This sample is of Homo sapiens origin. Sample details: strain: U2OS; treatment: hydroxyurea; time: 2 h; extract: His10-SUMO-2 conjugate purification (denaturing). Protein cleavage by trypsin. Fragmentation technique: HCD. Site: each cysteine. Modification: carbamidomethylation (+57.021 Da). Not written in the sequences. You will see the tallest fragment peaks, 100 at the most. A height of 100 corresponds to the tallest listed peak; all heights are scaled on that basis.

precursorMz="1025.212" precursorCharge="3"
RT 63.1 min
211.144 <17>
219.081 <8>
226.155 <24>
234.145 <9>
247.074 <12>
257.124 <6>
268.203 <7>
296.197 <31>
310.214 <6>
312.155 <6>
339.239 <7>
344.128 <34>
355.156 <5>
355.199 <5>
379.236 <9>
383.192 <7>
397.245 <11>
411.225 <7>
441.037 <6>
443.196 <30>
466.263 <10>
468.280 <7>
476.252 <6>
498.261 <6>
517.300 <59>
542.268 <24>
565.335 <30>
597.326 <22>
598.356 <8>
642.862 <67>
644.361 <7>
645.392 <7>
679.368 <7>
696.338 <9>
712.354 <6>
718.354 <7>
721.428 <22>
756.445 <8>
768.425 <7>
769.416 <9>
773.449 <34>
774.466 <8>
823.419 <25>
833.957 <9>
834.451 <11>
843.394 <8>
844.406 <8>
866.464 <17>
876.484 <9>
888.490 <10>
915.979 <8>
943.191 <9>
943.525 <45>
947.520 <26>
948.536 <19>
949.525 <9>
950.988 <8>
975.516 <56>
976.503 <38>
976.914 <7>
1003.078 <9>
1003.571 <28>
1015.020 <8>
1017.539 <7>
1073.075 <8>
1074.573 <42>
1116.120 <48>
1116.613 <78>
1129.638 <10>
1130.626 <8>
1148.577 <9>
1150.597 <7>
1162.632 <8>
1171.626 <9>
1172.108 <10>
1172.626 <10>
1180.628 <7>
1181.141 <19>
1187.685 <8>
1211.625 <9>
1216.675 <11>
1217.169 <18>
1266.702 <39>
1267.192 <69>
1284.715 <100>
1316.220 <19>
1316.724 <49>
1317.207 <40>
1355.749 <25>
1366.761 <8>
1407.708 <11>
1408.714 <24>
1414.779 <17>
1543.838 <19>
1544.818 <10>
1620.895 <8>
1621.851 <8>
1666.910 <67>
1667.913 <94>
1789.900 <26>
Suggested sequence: DMPVVTAEPEPKIPDVAPIVSDQKPSVSK (prob. 0.99)
Modified residues: none | Elemental formula: C136H225N33O45S | Protein's organism: Homo sapiens | Measured neutral mass: 3072.614 Da | Residues whose order the peaks leave open: D1-M2, T6-A7, P9-E10, P11-I13, P14-V16, P25-V27, S28-K29
Peak labels:
y2 +SK	234.145
y5 +PSV	517.300
y6 +K	645.392
y7 +Q	773.449
y8 +D	888.490
y9 +S	975.516
y10 +V	1074.573
y11 +I	1187.685
y12 +P	1284.715
y12++	642.862
y13 +A	1355.749
y16 +PDV	1666.910
y16++	833.957
y19++ +PKI	1003.078
y21++ +PE	1116.120
y22++ +E	1180.628
y24++ +TA	1266.702
y25++ +V	1316.220
y27+++ +PV	943.191
b2 +DM	247.074
b3 +P	344.128
b4 +V	443.196
b5 +V	542.268
b8 +TAE	843.394
b13	1407.708
b17	1789.900
y22-H2O++	1171.626
y22-NH3++	1172.108
b7-H2O	696.338
a2	219.081
int(IP)	211.144
int(PK)	226.155
int(PVV)	296.197
int(PIV)	310.214
int(PDV)	312.155
int(PKI)	339.239
int(EPK)	355.199
int(PDVA)	383.192
int(PVVT)	397.245
int(EPKI)	468.280
int(PEPKI)	565.335
int(PVVTAE)	597.326
y16++ M+1	834.451
y21++ M+1	1116.613
y25++ M+1	1316.724
y16 M+1	1667.913